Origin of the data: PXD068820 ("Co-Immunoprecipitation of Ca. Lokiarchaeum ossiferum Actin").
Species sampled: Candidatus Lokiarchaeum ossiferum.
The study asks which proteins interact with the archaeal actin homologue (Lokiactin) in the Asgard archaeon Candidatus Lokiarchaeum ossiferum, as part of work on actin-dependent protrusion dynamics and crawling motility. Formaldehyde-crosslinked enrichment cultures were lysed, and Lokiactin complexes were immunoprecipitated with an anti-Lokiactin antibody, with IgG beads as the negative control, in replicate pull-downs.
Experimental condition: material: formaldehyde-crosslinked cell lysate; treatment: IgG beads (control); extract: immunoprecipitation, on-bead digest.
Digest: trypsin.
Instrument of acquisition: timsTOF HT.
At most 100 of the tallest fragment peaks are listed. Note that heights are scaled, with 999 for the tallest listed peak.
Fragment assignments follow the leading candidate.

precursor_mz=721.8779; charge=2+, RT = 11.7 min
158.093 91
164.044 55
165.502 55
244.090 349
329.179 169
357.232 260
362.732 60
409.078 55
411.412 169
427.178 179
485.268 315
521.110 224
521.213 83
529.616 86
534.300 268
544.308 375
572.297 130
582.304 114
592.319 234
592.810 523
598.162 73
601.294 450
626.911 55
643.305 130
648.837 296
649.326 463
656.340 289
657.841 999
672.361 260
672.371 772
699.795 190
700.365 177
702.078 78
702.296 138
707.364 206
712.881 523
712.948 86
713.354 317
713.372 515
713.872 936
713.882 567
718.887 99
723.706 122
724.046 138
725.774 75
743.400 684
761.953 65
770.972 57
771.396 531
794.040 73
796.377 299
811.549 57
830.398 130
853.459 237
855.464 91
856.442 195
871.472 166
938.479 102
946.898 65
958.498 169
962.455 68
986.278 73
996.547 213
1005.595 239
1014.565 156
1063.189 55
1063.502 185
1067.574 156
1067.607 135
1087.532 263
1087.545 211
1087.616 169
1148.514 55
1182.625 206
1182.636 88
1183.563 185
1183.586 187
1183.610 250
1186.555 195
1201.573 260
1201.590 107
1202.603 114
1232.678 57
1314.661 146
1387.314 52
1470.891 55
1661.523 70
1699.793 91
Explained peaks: 485.268: b(4), 534.300: b(10)^2, 544.308: a(5), 572.297: b(5), 601.294: y(11)^2, 648.837: b(12)^2, 649.326: y(12)-17^2, 657.841: y(12)^2, 672.371: y(6), 700.365: b(6), 712.881: precursor-18^2, 713.372: precursor-17^2, 743.400: y(7), 771.396: b(7), 853.459: y(8)-18, 871.472: y(8), 958.498: y(9), 996.547: b(9), 1067.574: b(10), 1087.532: y(10), 1182.625: b(11), 1183.563: y(11)-18, 1201.573: y(11), 1314.661: y(12)
Candidate: KLNESQAPKADNK
Est. probability: 99%
Chemical formula: C60H103N19O22
Calculated monoisotopic mass: 1441.7525 Da
Mass error: -7.8 ppm
Bonds covered: 11 of 12
Source protein: Immunoglobulin G-binding protein A (spa, P38507)
Protein positions: 203-215